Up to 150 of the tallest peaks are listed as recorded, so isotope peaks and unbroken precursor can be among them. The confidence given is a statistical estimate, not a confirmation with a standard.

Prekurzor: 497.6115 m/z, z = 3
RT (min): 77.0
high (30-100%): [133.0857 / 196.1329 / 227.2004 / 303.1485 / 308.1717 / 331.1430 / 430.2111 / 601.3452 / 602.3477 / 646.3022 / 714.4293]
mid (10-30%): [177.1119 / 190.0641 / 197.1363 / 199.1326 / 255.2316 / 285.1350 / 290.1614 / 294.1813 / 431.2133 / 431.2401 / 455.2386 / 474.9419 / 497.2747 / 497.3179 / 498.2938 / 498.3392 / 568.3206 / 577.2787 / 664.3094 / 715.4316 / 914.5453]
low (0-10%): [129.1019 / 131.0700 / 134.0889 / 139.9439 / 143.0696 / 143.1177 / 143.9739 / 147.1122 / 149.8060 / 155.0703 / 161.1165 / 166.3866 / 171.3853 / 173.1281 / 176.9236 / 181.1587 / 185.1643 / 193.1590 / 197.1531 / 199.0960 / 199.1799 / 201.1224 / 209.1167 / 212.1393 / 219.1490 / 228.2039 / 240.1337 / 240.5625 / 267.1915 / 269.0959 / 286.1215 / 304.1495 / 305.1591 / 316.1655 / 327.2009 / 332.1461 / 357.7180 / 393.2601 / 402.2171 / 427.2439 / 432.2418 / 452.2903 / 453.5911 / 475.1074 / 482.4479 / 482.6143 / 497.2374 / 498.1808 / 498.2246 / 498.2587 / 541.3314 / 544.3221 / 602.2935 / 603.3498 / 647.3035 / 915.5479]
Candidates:
  (+57.02)-C(+57.02)LVFSLIGLHFK - 0.75
Neutral mass: 1489.813 Da
Peak annotations: 147.11 -> y1; 294.18 -> y2; 431.24 -> y3; 544.32 -> y4; 601.35 -> y5; 714.43 -> y6; 357.72 -> y6++; 914.55 -> y8; 331.14 -> b2; 430.21 -> b3; 577.28 -> b4; 664.31 -> b5; 129.10 -> y1-H2O; 646.30 -> b5-H2O; 190.06 -> a1; 303.15 -> a2; 402.22 -> a3; 173.13 -> internal SL-CO; 201.12 -> internal SL; 285.14 -> internal HF; 308.17 -> internal GLH; 455.24 -> internal GLHF; 304.15 -> a2 13C; 332.15 -> b2 13C; 431.21 -> b3 13C; 432.24 -> y3 13C; 602.35 -> y5 13C; 603.35 -> y5 13C2; 647.30 -> b5-H2O 13C; 715.43 -> y6 13C; 915.55 -> y8 13C

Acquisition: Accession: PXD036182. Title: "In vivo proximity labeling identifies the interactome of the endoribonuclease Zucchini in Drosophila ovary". The sample comes from Drosophila melanogaster. Experimental condition: material: ovary; extract: streptavidin-enriched biotinylated peptides. The proteins had been digested by trypsin. The instrument was Orbitrap Eclipse, and the fragmentation method was HCD.